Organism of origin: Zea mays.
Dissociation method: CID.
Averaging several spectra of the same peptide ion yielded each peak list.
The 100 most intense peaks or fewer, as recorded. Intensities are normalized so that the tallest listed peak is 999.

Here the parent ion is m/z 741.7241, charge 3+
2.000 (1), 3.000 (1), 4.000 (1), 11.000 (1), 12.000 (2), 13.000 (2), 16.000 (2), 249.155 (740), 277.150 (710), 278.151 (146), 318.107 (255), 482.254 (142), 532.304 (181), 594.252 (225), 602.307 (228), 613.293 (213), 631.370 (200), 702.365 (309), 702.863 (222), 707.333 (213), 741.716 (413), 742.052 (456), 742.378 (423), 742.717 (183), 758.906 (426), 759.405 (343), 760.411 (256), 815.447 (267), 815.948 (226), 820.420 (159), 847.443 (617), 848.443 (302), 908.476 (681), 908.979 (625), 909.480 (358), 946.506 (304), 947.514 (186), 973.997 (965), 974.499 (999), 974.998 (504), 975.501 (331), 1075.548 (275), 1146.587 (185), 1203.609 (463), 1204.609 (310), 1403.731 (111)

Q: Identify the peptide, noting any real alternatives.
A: YLMGEILSIGAEVSEVEAGKK
Assignment confidence: 99%
Competing matches: -

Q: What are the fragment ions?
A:
249.155,a2
277.150,b2
278.151,b2 M+1
318.107,int(MGE)
532.304,y5
594.252,b5
602.307,y12++
631.370,y6
702.365,y14++
702.863,y14++ M+1
707.333,b6
741.716,precursor+++
742.052,precursor+++ M+1
742.378,precursor+++ M+2
742.717,precursor+++ M+3
758.906,y15++
759.405,y15++ M+1
815.447,y16++
815.948,y16++ M+1
820.420,b7
847.443,y8
848.443,y8 M+1
908.476,y18++
908.979,y18++ M+1
909.480,y18++ M+2
946.506,y9
947.514,y9 M+1
973.997,y19++
974.499,y19++ M+1
974.998,y19++ M+2
975.501,y19++ M+3
1075.548,y10
1146.587,y11
1203.609,y12
1204.609,y12 M+1
1403.731,y14

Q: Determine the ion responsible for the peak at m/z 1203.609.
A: m/z 1203.609 = y12; the last 12 residues (GAEVSEVEAGKK), charge 1+.

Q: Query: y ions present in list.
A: y5, y6, y8, y9, y10, y11, y12, y14, y15, y16, y18 and y19.

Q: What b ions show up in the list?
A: b2, b5, b6 and b7.